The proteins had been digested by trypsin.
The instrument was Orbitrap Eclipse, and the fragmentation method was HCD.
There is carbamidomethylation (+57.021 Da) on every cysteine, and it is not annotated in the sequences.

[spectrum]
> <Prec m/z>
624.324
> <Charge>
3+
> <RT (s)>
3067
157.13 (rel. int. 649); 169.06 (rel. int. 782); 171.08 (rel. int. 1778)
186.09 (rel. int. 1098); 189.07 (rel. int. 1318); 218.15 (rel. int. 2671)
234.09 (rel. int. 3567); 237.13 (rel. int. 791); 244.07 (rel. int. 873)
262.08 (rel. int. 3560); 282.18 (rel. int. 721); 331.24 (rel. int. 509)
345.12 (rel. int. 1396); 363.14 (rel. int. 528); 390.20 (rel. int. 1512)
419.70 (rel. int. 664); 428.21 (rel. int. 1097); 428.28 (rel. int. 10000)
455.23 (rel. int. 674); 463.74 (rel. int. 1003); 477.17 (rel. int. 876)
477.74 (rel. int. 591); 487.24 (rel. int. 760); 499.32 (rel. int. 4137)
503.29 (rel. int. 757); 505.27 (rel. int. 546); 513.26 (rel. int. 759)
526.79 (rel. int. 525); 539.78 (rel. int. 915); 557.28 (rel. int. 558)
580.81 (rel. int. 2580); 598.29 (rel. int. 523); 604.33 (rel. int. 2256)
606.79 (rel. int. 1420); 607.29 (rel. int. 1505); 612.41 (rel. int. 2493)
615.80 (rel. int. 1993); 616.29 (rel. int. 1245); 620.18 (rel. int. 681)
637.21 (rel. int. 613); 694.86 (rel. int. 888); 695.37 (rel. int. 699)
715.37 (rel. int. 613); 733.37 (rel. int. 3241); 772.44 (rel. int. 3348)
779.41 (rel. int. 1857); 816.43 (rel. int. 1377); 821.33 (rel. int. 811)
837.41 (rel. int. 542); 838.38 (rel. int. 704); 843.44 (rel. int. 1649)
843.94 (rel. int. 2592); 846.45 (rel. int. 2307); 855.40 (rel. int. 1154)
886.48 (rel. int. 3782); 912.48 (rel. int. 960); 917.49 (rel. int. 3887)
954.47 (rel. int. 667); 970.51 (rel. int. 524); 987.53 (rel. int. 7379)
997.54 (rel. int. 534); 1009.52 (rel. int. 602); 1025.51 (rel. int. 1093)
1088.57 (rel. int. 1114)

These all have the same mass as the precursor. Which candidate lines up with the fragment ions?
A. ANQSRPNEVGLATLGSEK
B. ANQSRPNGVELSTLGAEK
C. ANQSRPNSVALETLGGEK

Answer: C

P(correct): 0.99
Peak identities: 917.49 (y9), 733.37 (y7), 843.94 (y16^2 13C), 846.45 (y8), 604.33 (y6), 779.41 (y15^2), 843.44 (y16^2), 390.20 (y4), 855.40 (b8), 186.09 (b2), 1025.51 (b10), 169.06 (b2-17), 513.26 (b10^2), 503.29 (y5), 838.38 (b8-17), 455.23 (SRPN internal), 954.47 (b9), 419.70 (b8-17^2), 477.74 (b9^2), 557.28 (b5)